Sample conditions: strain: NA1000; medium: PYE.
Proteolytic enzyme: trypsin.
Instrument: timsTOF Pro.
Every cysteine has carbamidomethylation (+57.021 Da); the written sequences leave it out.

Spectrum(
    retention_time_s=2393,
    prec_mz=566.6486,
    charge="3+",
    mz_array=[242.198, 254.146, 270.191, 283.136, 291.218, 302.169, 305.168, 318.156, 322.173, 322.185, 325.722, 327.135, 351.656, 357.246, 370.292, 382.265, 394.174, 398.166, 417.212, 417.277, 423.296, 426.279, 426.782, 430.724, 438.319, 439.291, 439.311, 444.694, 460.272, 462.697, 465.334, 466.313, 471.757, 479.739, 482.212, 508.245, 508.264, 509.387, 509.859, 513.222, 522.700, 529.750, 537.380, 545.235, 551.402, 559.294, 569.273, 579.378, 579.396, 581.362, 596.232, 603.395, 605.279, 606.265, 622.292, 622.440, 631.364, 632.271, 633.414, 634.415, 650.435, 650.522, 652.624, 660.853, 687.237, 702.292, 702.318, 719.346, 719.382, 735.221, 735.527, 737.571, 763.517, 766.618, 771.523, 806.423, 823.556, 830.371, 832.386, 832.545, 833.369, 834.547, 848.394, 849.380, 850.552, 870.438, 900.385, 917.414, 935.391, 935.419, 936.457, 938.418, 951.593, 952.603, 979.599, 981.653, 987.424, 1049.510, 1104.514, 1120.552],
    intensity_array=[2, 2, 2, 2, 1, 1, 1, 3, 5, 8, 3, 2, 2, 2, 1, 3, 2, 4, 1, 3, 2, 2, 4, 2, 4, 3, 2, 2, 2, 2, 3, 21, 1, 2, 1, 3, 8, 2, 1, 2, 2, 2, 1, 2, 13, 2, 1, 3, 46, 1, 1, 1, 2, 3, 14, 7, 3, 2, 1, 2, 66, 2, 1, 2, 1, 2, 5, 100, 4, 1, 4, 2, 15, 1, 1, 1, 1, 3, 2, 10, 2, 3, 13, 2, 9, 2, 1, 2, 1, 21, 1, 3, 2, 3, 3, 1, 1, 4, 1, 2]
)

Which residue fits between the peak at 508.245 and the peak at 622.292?
The spacing of 114.047 matches asparagine (N), whose residue mass is 114.043.

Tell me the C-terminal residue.
Arginine, written R.

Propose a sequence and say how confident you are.
RLPVIAISEPNADFR 99%

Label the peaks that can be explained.
322.185: y2, 508.245: y4, 622.292: y5, 719.346: y6, 848.394: y7, 935.419: y8, 270.191: b2, 466.313: b4, 579.396: b5, 650.435: b6, 325.722: b6++, 763.517: b7, 382.265: b7++, 850.552: b8, 979.599: b9, 631.364: b12++, 702.318: y6-NH3, 830.371: y7-H2O, 917.414: y8-H2O, 633.414: b6-NH3, 832.545: b8-H2O, 242.198: a2, 438.319: a4, 551.402: a5, 622.440: a6, 735.527: a7, 951.593: a9, 398.166: internal PNAD, 423.296: internal LPVI, 545.235: internal PNADF, 581.362: internal PVIAIS

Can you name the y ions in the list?
y2, y4, y5, y6, y7 and y8.

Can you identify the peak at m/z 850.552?
m/z 850.552 corresponds to b8, i.e. the first 8 residues (RLPVIAIS), charge 1+.